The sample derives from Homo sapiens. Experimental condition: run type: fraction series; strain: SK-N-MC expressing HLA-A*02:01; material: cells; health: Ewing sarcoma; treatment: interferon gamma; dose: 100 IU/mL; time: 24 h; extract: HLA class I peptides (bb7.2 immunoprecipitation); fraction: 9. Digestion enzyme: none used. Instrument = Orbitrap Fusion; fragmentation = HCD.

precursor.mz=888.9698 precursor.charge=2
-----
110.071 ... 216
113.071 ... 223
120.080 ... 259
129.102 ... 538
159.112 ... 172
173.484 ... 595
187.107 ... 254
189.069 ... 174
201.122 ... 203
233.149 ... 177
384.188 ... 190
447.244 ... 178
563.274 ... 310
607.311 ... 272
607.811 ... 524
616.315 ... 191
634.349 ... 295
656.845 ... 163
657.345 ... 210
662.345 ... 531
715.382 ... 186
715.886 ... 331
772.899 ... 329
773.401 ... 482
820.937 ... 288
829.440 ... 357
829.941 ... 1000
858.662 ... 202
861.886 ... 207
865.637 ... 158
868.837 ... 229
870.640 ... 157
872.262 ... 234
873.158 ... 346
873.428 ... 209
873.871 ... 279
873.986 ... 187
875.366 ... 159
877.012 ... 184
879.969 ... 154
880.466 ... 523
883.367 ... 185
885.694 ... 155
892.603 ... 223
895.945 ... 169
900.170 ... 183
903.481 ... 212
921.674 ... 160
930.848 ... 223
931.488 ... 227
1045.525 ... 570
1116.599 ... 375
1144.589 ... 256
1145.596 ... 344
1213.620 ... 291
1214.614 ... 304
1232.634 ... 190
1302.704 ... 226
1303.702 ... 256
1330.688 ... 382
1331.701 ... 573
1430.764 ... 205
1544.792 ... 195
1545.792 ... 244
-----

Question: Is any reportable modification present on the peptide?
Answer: No, there is none to report.

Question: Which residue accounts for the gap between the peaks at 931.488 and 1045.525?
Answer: The observed gap, 114.037, agrees with the residue mass of asparagine (N), 114.043.

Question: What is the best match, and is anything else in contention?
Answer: GMAFRVPTANVSVVDLT
Certainty: very high

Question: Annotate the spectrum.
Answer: 233.15: y(2), 447.24: y(4), 189.07: b(2), 563.27: b(5), 662.35: b(6), 931.49: b(9), 1045.53: b(10), 1144.59: b(11), 616.32: b(12)++, 1330.69: b(13), 715.38: b(14)++, 1544.79: b(15), 772.90: b(15)++, 829.44: b(16)++, 1213.62: b(12)-H2O, 607.31: b(12)-H2O++, 656.85: b(13)-H2O++, 634.35: a(6), 903.48: a(9), 1116.60: a(11), 1302.70: a(13), 879.97: p-H2O++, 384.19: int PTAN, 120.08: imm F, 657.35: b(13)-H2O++ iso1, 773.40: b(15)++ iso1, 1145.60: b(11) iso1, 1214.61: b(12)-H2O iso1, 1303.70: a(13) iso1, 1331.70: b(13) iso1, 1545.79: b(15) iso1

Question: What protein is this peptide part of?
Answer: Glyceraldehyde-3-phosphate dehydrogenase (GAPDH, P04406), residues 230 to 246.

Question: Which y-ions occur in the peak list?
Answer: y2 and y4.